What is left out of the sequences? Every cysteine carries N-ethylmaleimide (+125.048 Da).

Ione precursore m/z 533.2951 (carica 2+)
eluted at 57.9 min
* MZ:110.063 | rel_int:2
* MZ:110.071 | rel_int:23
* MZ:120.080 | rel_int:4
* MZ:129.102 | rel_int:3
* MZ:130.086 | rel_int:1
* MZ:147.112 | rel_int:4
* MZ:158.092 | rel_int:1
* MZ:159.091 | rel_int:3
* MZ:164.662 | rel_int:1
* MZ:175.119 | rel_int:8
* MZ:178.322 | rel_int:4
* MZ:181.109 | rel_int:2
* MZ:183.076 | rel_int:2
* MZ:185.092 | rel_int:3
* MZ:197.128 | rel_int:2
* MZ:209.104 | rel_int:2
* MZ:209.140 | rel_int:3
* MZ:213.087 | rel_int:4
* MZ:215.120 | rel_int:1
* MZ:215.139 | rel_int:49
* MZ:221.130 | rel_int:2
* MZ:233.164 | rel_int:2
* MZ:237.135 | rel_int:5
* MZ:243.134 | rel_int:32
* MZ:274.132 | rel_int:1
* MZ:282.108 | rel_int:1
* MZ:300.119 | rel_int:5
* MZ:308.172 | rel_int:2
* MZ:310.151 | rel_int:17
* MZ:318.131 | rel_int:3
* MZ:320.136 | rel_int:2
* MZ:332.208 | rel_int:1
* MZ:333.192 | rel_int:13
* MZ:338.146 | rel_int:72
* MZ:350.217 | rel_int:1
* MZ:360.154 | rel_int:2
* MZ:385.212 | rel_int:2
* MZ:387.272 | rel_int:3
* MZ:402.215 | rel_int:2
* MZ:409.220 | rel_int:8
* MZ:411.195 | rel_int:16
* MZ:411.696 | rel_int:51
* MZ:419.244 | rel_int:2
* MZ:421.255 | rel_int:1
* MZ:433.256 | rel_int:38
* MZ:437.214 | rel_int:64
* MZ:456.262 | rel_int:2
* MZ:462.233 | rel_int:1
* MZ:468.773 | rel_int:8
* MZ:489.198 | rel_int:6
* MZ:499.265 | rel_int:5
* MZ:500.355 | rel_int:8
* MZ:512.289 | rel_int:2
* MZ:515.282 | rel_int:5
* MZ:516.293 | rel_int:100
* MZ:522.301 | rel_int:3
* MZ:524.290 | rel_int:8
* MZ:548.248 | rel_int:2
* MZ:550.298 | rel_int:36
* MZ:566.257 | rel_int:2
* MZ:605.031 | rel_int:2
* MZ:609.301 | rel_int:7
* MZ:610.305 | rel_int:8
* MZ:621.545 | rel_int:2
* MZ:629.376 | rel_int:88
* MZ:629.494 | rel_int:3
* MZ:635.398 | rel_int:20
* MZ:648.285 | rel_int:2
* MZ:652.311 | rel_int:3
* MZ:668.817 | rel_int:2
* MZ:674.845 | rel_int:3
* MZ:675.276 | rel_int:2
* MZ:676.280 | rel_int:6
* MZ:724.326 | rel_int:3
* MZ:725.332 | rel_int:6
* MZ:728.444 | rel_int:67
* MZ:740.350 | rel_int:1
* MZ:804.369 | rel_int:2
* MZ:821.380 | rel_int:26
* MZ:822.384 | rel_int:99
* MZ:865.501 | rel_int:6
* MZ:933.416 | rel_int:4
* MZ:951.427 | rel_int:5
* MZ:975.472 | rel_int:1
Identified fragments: 175.119 = y1+ +R, 419.244 = y3+ +PF, 516.293 = y4+ +P, 629.376 = y5+ +L, 728.444 = y6+ +V, 865.501 = y7+ +H, 433.256 = y7++, 468.773 = y8++ +A, 338.146 = b3+ +(ac)-SAH, 437.214 = b4+ +V, 550.298 = b5+ +L, 158.092 = y1-NH3+, 402.215 = y3-NH3+, 499.265 = y4-NH3+, 183.076 = b2-H2O+, 320.136 = b3-H2O+, 310.151 = a3+, 409.220 = a4+, 522.301 = a5+, 524.290 = precursor-H2O++, 181.109 = int. AH-CO, 209.104 = int. AH, 209.140 = int. HV-CO, 237.135 = int. HV, 308.172 = int. AHV, 350.217 = int. HVL, 421.255 = int. AHVL, 110.071 = immonium H, 120.080 = immonium F
Peptide call: (ac)-SAHVLPPFR (confidence 99%)
Elemental formula: C50H76N14O12 | Precursor error: -1.0 ppm | Matched intensity: 57% | Bond coverage: 7 of 8 | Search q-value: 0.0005

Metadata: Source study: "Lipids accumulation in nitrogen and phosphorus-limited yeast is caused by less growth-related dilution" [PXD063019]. Organisms in this study: Yarrowia lipolytica and Rhodotorula toruloides. Recorded for this sample: strain: IFO0880; material: cells; method: label-free data-dependent acquisition, Orbitrap Fusion Lumos. enzyme=trypsin. Ions fragmented via HCD.